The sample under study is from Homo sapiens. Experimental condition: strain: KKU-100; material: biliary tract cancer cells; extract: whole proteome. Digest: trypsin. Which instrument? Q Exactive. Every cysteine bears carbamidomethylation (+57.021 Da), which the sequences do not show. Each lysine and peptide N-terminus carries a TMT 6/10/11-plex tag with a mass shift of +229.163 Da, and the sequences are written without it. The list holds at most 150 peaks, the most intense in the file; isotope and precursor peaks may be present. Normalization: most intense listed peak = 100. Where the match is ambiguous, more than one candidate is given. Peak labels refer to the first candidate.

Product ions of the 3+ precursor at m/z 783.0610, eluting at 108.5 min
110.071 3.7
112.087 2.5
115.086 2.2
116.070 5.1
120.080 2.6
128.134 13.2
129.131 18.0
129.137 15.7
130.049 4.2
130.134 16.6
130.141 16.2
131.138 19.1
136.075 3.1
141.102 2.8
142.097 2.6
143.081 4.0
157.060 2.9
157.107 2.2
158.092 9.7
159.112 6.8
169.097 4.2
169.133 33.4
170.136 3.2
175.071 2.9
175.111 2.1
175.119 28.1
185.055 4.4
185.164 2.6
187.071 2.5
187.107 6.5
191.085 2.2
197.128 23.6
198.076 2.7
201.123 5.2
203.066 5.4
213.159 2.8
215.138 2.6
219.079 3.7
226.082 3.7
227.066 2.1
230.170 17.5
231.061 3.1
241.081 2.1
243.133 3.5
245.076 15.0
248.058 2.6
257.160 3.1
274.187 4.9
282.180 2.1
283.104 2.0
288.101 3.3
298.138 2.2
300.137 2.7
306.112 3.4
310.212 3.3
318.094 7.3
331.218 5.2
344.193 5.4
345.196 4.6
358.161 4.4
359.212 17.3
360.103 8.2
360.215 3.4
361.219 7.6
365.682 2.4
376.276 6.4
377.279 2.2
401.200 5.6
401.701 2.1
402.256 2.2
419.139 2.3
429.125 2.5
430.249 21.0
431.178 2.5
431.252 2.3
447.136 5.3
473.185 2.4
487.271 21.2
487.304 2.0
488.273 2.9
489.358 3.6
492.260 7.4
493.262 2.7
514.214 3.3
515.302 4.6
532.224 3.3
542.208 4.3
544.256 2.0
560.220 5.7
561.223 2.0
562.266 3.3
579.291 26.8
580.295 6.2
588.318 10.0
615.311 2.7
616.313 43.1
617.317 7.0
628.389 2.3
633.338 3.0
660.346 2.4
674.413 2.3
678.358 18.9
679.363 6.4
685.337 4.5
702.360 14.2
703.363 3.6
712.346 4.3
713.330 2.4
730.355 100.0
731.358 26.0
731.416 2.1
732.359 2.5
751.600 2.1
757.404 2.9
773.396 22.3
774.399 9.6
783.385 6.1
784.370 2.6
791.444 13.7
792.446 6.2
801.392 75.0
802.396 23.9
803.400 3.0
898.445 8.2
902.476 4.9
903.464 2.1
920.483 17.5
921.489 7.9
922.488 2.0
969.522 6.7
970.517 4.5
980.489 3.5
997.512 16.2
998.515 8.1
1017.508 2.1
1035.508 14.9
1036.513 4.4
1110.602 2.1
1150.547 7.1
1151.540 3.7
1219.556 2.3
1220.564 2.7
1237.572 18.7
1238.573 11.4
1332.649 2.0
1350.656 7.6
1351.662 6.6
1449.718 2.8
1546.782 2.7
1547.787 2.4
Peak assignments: 175.119 (y1 +R), 274.187 (y2 +V), 361.219 (y3 +S), 492.260 (y4 +M), 579.291 (y5 +S), 678.358 (y6 +V), 791.444 (y7 +L), 920.483 (y8 +E), 1035.508 (y9 +D), 1150.547 (y10 +D), 1237.572 (y11 +S), 1350.656 (y12 +L), 1449.718 (y13 +V), 1546.782 (y14 +P), 359.212 (b1 +E), 430.249 (b2 +A), 487.271 (b3 +G), 616.313 (b4 +E), 730.355 (b5 +N), 801.392 (b6 +A), 898.445 (b7 +P), 997.512 (b8 +V), 1110.602 (b9 +L), 157.107 (y1-H2O), 158.092 (y1-NH3), 257.160 (y2-NH3), 344.193 (y3-NH3), 562.266 (y5-NH3), 660.346 (y6-H2O), 902.476 (y8-H2O), 903.464 (y8-NH3), 1017.508 (y9-H2O), 1219.556 (y11-H2O), 1332.649 (y12-H2O), 712.346 (b5-H2O), 713.330 (b5-NH3), 980.489 (b8-NH3), 331.218 (a1), 402.256 (a2), 588.318 (a4), 702.360 (a5), 773.396 (a6), 969.522 (a8), 141.102 (AP-CO internal), 159.112 (VS-CO internal), 169.097 (AP internal), 169.133 (PV-CO internal), 175.071 (SD-CO internal), 185.055 (SD-H2O internal), 185.164 (VL-CO internal), 187.071 (GE internal), 187.107 (VS internal), 191.085 (SM-CO internal), 197.128 (PV internal), 201.123 (LS internal), 203.066 (SD internal), 213.159 (VL internal), 215.138 (EL-CO internal), 219.079 (SM internal), 227.066 (DE-H2O internal), 231.061 (DD internal), 243.133 (EL internal), 245.076 (DE internal), 288.101 (SMS-H2O internal), 306.112 (SMS internal), 310.212 (PVL internal), 318.094 (SDD internal), 358.161 (DEL internal), 360.103 (DDE internal), 431.178 (LSDD internal), 447.136 (SDDE internal), 473.185 (DDEL internal), 112.087 (R-NH3 immonium), 230.170 (whole tag), 128.134 (reporter ion), 129.131 (reporter ion), 129.137 (reporter ion), 130.134 (reporter ion), 130.141 (reporter ion), 131.138 (reporter ion), 170.136 (PV-CO internal iso1), 360.215 (b1 iso1), 431.252 (b2 iso1), 488.273 (b3 iso1), 493.262 (y4 iso1), 580.295 (y5 iso1), 617.317 (b4 iso1), 679.363 (y6 iso1), 703.363 (a5 iso1), 731.358 (b5 iso1), 732.359 (b5 iso2), 774.399 (a6 iso1), 792.446 (y7 iso1), 802.396 (b6 iso1), 803.400 (b6 iso2), 921.489 (y8 iso1), 922.488 (y8 iso2), 970.517 (a8 iso1), 998.515 (b8 iso1), 1036.513 (y9 iso1), 1151.540 (y10 iso1), 1220.564 (y11-H2O iso1), 1238.573 (y11 iso1), 1351.662 (y12 iso1), 1547.787 (y14 iso1)
Leading candidate: EAGENAPVLSDDELVSMSVR
Confidence: 0.99
Alternatives: none in contention
Modified residues: only the fixed ones
Elemental formula: C95[13C]4H164N25[15N]O37S
Calculated monoisotopic mass: 2346.1576 Da
Mass error: +1.5 ppm
Intensity explained: 88%
Bonds covered: 19 of 19
Source protein: Transcription factor MafK (MAFK, O60675)
Residues: 16-35
Observed mass: 2346.161 Da
Residues the ladder does not order: none